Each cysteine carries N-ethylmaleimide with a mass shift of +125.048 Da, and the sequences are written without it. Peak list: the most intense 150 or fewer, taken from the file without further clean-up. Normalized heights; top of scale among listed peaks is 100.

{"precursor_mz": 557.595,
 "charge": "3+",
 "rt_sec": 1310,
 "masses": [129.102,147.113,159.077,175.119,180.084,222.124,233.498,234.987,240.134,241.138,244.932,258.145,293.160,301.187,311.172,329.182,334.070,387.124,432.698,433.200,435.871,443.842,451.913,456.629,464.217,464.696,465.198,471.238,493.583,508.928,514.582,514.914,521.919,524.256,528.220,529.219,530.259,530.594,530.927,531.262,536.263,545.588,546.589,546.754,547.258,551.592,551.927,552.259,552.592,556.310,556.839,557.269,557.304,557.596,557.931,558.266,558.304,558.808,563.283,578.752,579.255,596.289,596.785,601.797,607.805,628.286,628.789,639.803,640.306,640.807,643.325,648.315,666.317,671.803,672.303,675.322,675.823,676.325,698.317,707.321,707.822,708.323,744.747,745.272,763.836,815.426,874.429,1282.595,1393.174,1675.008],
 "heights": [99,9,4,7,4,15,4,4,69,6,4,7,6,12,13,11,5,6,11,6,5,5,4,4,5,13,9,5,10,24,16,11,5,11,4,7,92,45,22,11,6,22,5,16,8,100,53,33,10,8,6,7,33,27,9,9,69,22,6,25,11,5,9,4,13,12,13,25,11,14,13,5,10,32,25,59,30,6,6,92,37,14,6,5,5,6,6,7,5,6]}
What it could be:
  EKASVVEERDSM[+15.9949]M[+15.9949]K 99%
Modifications: oxidation on M12 and oxidation on M13
Formula: C66H115N19O27S2
Monoisotopic mass: 1669.7651 Da
Matched intensity: 64%
Cleavages seen: 9 of 13
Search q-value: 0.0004
Observed mass: 1669.763 Da
Residues the ladder does not order: E8-D10, S11-M13
Matched peaks:
mz,ion
147.11,y1
528.22,y4
464.70,y7^2+
529.22,y8^2+
578.75,y9^2+
628.29,y10^2+
671.80,y11^2+
707.32,y12^2+
514.58,y13^3+
258.15,b2
329.18,b3
129.10,y1-18
464.22,y4-64
432.70,y7-64^2+
546.75,y9-64^2+
596.29,y10-64^2+
639.80,y11-64^2+
675.32,y12-64^2+
698.32,y12-18^2+
240.13,b2-18
311.17,b3-18
563.28,b10-18^2+
301.19,a3
536.26,precursor-64^3+
551.59,precursor-18^3+
557.60,precursor^3+
159.08,AS internal
241.14,b2-18 13C
433.20,y7-64^2+ 13C
465.20,y7^2+ 13C
514.91,y13^3+ 13C
547.26,y9-64^2+ 13C
551.93,precursor-18^3+ 13C
552.26,precursor-18^3+ 13C2
552.59,precursor-18^3+ 13C3
557.93,precursor^3+ 13C
558.27,precursor^3+ 13C2
579.26,y9^2+ 13C
628.79,y10^2+ 13C
640.31,y11-64^2+ 13C
640.81,y11-64^2+ 13C2
672.30,y11^2+ 13C
675.82,y12-64^2+ 13C
676.33,y12-64^2+ 13C2
707.82,y12^2+ 13C
708.32,y12^2+ 13C2

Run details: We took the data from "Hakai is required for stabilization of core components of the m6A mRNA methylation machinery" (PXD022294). The sample derives from Drosophila melanogaster. Protease: trypsin. Instrument used: Q Exactive Plus. Fragmentation used: HCD.